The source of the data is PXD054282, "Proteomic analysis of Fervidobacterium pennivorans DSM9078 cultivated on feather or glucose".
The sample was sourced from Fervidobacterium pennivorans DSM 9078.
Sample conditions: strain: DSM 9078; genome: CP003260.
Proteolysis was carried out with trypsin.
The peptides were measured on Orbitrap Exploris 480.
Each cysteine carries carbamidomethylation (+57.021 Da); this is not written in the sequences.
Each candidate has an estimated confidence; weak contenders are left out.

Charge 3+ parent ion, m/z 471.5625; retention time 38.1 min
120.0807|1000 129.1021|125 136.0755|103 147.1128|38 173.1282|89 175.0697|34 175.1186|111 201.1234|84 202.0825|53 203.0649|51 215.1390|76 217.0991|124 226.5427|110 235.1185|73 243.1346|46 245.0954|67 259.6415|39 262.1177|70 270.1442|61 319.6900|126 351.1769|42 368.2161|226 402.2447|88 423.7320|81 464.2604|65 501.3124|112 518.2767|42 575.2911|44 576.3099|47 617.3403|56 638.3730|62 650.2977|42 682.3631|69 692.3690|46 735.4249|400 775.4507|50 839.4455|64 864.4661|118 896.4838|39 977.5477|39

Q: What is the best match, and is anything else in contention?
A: LSDEEFEIM(ox)KR
Est. probability: 0.99

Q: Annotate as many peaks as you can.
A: 120.0807 is Imm-F | 175.1186 is y1 | 173.1282 is a2 | 201.1234 is b2 | 839.4455 is y6 | 775.4507 is y6-CH4SO | 692.3690 is y5 | 650.2977 is y10^2
Likely interfering peptide: FNSSIEPHVINR (3+, m/z 471.58): 262.1177 is b2 | 402.2447 is y3 | 501.3124 is y4 | 638.3730 is y5 | 735.4249 is y6 | 864.4661 is y7 | 977.5477 is y8